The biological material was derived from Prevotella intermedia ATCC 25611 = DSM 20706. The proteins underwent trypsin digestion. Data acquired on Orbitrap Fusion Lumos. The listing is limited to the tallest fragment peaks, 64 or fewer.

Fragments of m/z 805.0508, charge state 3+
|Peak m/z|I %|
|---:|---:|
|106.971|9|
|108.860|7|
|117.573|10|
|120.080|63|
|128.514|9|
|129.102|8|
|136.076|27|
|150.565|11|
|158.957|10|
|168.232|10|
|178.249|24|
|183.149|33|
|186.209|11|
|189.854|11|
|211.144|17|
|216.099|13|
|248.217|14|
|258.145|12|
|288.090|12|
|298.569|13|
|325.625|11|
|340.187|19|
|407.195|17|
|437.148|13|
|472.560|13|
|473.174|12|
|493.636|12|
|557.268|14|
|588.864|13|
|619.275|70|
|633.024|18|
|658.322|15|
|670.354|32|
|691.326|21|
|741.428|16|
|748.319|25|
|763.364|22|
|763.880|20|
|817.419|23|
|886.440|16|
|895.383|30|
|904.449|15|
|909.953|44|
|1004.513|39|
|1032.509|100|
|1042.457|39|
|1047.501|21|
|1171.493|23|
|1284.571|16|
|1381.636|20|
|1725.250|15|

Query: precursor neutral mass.
By the relation M = (m/z − 1.00728) × 3, M is 2412.131 Da.

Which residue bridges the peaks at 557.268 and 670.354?
The two peaks differ by 113.086; this matches leucine or isoleucine (L/I), residue mass 113.084.

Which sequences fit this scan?
GDRLDLFSQPLEFFEPDMEK (very high, 99%)

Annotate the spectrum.
120.080	imm(F)
129.102	y1-H2O
183.149	int PL-CO
211.144	int PL
216.099	int SQ
258.145	y2-H2O
340.187	int PLE
407.195	y3
557.268	b5
619.275	y5
670.354	b6
691.326	y11++
748.319	y6
763.364	int PLEFFE
817.419	b7
886.440	b8-H2O
895.383	y7
904.449	b8
1004.513	a9
1032.509	b9
1042.457	y8
1171.493	y9
1284.571	y10
1381.636	y11

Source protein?
1-deoxy-D-xylulose 5-phosphate reductoisomerase (dxr, A0A2G8IAV9), residues 284 to 303.

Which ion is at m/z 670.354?
Identity of m/z 670.354: b6 - the first 6 residues (GDRLDL), charge 1+.

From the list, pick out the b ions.
b5, b6, b7, b8 and b9.